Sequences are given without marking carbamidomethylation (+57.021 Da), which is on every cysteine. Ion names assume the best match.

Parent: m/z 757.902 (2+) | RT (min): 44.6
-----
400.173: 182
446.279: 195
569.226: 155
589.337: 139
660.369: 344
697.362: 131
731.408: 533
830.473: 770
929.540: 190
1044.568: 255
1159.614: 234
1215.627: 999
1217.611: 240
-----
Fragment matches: 446.28: y3 +WLK, 589.34: y4 +E[+14.0157], 660.37: y5 +A, 731.41: y6 +A, 830.47: y7 +V, 929.54: y8 +V, 1044.57: y9 +D, 1215.63: y11 +GN, 569.23: b6-NH3
Peptide matches: {"DALGNDVVAAE[+14.0157]WLK": "85%"}
Mods: methylation on E11; Molecular formula: C68H107N17O22; Precursor neutral mass: 1513.789 Da; Order not fixed by the main ion series: D1-L3, G4-N5, W12-K14

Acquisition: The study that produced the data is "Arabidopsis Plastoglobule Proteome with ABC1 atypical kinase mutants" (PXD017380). Species: Arabidopsis thaliana. For digestion, trypsin was used. The spectra were recorded on Q Exactive.